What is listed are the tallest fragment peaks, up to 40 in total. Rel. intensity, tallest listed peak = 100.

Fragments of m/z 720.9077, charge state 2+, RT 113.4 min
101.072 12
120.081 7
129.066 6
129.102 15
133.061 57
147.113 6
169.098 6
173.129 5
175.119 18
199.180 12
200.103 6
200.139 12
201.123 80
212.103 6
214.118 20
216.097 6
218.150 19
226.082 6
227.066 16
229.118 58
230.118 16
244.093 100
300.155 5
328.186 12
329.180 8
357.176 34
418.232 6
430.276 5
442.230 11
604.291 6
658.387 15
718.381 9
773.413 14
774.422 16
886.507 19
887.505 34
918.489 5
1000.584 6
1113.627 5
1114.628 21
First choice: DLVNIIDVEAIAR
Estimated confidence: secure
Chemical formula: C63H109N17O21 | Monoisotopic mass: 1439.7984 Da | Matched intensity: 31% | Cleavages seen: 7 of 12 | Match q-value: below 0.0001
What each peak is:
ion	m/z
y(1)	175.119
y(4)	430.276
y(6)	658.387
y(7)	773.413
y(10)	1113.627
b(2)	229.118
b(3)	328.186
b(4)	442.230
a(2)	201.123
int(VEA)	300.155

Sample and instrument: Organism of origin: Microbacterium sp. LEw-1055. Sample details: strain: Viu22. The enzyme used for digestion was trypsin. Analysis was carried out on Q Exactive HF.